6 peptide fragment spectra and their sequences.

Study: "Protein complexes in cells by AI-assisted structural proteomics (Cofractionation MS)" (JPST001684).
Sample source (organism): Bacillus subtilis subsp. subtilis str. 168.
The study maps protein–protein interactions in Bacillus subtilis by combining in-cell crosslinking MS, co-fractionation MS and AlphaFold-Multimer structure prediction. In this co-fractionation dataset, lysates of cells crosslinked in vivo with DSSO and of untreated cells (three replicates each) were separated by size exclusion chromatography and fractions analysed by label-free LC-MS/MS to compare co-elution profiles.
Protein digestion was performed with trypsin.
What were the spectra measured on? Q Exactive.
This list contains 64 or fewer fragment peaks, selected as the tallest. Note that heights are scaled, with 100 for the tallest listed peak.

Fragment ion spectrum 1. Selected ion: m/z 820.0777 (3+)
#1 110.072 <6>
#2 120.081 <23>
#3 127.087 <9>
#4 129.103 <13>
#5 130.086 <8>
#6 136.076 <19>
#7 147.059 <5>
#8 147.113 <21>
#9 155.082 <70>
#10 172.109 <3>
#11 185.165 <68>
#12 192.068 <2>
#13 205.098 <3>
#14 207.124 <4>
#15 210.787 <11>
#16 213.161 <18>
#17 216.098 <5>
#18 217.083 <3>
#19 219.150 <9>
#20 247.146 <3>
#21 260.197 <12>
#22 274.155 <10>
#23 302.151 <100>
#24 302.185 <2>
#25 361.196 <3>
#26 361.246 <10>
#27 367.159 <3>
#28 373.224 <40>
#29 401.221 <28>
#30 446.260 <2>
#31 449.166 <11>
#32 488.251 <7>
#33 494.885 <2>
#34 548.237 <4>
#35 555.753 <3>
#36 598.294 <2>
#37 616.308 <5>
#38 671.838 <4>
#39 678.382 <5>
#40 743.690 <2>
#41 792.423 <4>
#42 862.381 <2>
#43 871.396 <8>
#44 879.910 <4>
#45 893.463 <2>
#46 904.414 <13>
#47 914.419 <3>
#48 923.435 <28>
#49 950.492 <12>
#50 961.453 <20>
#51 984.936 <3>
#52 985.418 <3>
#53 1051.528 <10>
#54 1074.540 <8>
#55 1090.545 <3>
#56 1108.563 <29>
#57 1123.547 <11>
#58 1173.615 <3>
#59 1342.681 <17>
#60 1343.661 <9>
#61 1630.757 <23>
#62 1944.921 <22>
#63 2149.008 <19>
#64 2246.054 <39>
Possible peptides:
- VIPGFVSQGGC[+71.0371]PHGTGTGGPGYTIK, 0.90
Labelled peaks: 110.072 = imm. H | 120.081 = imm. F | 127.087 = internal-PG-CO | 129.103 = y1-H2O | 130.086 = y1-NH3 | 136.076 = imm. Y | 147.113 = y1 | 155.082 = internal-PG | 185.165 = a2 | 205.098 = internal-GF | 213.161 = b2 | 216.098 = internal-SQ | 219.150 = internal-FV-CO | 247.146 = internal-FV | 260.197 = y2 | 302.151 = internal-PGF | 361.246 = y3 | 401.221 = internal-PGFV | 488.251 = internal-PGFVS | 616.308 = internal-PGFVSQ | 671.838 = y14^2 | 678.382 = y6 | 792.423 = y8 | 871.396 = y18-NH3^2 | 879.910 = y18^2 | 893.463 = y9 | 914.419 = y19-H2O^2 | 923.435 = y19^2 | 950.492 = y10 | 1051.528 = y11 | 1090.545 = y12-H2O | 1108.563 = y12 | 1123.547 = y23^2 | 1342.681 = y14 | 1630.757 = y17 | 1944.921 = y20 | 2149.008 = y22 | 2246.054 = y23

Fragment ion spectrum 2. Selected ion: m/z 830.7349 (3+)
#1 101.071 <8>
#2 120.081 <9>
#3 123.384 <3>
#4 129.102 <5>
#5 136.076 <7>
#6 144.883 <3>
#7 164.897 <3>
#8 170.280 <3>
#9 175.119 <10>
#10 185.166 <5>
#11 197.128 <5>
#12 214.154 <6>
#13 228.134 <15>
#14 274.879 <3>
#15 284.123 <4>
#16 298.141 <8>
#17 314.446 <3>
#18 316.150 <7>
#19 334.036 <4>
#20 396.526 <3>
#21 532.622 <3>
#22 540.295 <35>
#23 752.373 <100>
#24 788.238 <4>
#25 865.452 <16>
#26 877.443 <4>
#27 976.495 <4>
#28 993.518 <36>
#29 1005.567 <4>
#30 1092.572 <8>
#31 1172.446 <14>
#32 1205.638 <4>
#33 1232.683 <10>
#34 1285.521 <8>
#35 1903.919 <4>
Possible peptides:
- GGQGSDPDTGDGAGLLVQIPDAFFR, 0.90
Labelled peaks: 101.071 = imm. Q | 120.081 = imm. F | 175.119 = y1 | 228.134 = internal-VQ | 284.123 = internal-PDA | 540.295 = y4 | 752.373 = y6 | 865.452 = y7 | 976.495 = y8-NH3 | 993.518 = y8 | 1092.572 = y9 | 1172.446 = b14 | 1285.521 = b15

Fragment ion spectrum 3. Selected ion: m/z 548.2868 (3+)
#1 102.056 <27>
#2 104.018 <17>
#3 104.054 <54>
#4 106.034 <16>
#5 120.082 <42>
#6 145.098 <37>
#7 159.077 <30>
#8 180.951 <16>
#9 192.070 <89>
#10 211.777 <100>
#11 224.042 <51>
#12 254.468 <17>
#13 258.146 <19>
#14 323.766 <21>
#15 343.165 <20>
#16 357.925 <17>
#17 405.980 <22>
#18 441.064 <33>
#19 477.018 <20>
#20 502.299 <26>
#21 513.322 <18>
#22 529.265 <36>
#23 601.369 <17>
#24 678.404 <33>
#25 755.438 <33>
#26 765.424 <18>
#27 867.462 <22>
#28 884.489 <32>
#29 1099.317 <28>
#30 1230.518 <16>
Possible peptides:
- TALENVMEGPVQVQK, 0.90
Labelled peaks: 102.056 = imm. E | 104.054 = imm. M | 145.098 = a2 | 258.146 = y2-NH3 | 343.165 = internal-ENV | 502.299 = y4 | 529.265 = b5 | 601.369 = y5 | 755.438 = y7 | 867.462 = y8-NH3 | 884.489 = y8

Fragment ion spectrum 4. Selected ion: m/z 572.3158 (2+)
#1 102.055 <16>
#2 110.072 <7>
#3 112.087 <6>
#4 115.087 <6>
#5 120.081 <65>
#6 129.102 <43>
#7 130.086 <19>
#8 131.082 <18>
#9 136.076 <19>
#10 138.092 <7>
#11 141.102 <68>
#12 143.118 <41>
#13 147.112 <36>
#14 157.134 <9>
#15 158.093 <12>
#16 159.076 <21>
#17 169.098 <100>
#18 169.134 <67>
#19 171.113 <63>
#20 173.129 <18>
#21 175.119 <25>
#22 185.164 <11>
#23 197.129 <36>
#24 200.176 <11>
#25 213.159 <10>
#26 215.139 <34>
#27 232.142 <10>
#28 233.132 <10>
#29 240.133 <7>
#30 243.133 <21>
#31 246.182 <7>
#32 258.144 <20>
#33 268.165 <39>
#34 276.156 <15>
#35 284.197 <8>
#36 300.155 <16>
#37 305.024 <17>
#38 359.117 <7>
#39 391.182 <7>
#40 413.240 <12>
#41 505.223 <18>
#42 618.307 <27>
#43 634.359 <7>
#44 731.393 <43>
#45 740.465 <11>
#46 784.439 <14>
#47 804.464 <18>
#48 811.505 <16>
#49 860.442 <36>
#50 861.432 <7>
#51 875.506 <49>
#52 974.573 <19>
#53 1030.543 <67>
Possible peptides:
- IGLELLNDEK, 0.99
Labelled peaks: 102.055 = imm. E | 129.102 = y1-H2O | 130.086 = y1-NH3 | 143.118 = a2 | 147.112 = y1 | 171.113 = b2 | 258.144 = y2-H2O | 276.156 = y2 | 284.197 = b3 | 300.155 = internal-GLE | 359.117 = internal-NDE | 391.182 = y3 | 413.240 = b4 | 505.223 = y4 | 618.307 = y5 | 731.393 = y6 | 860.442 = y7 | 1030.543 = y9

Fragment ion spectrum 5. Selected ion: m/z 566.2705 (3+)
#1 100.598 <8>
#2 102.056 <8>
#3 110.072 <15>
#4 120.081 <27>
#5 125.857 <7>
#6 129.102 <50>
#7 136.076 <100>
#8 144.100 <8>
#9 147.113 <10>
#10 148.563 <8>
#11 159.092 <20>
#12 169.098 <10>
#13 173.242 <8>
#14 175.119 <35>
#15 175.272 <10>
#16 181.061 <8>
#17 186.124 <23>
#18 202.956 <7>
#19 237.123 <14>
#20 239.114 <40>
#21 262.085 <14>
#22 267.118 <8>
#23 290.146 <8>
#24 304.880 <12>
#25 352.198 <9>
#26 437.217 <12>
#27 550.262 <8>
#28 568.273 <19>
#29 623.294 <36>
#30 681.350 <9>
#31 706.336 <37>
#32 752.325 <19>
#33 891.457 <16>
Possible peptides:
- THLTDITYEWFDR, 0.99
Labelled peaks: 102.056 = imm. E | 110.072 = imm. H | 120.081 = imm. F | 136.076 = imm. Y | 159.092 = imm. W | 175.119 = y1 | 239.114 = b2 | 290.146 = y2 | 352.198 = b3 | 437.217 = y3 | 550.262 = b5-H2O | 568.273 = b5 | 623.294 = y4

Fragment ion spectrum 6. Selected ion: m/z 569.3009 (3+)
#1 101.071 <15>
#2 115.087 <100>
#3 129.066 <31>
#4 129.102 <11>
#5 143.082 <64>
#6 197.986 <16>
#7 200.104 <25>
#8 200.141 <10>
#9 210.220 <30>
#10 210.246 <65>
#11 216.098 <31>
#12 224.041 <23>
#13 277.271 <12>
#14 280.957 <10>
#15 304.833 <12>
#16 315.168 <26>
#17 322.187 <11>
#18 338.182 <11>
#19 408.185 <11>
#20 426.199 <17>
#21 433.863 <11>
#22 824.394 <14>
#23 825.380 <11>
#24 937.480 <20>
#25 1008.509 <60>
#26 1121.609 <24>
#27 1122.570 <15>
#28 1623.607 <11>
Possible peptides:
- AAGASQVIAIDKNEYR, 0.90
Labelled peaks: 101.071 = imm. Q | 115.087 = a2 | 129.066 = internal-AG | 143.082 = b2 | 200.104 = b3 | 216.098 = internal-SQ | 315.168 = internal-SQV | 338.182 = y2 | 824.394 = y6 | 937.480 = y7 | 1008.509 = y8 | 1121.609 = y9